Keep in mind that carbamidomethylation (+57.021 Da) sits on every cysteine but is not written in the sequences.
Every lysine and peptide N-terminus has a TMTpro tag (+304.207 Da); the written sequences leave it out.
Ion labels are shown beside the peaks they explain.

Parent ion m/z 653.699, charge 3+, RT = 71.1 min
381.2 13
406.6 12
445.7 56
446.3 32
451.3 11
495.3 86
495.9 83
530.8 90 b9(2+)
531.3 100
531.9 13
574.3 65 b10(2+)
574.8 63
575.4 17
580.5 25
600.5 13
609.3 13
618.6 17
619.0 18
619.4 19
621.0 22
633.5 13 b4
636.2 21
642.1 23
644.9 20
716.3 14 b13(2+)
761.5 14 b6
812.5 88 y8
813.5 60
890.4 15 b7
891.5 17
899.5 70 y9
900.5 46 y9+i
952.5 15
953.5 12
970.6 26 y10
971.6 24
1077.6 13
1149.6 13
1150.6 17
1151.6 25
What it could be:
- SAGIGAEVASPGELGIAR - 90%
Modified residues: only the fixed ones
Chemical formula: C78[13C]7H144N22[15N]2O28
Theoretical neutral mass: 1958.0757 Da
Intensity explained: 34%
Bond coverage: 7 of 17
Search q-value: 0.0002
Protein match: Diaminopimelate decarboxylase (KY5_3259, A0A291Q9V7)
Position in protein: 94-111
Organism: Streptomyces formicae

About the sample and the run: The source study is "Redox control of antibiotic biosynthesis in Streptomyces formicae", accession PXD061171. Biological source: Streptomyces formicae. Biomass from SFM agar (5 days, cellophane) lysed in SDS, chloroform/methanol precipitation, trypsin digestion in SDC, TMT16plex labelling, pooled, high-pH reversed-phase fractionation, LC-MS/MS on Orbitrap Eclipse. Sample conditions: material: whole-cell biomass; medium: SFM agar; time: 5 days growth. The digestion used trypsin. How were the spectra acquired? On Orbitrap Eclipse, using CID. Low-resolution MS/MS; allow 0.5 m/z on fragment masses.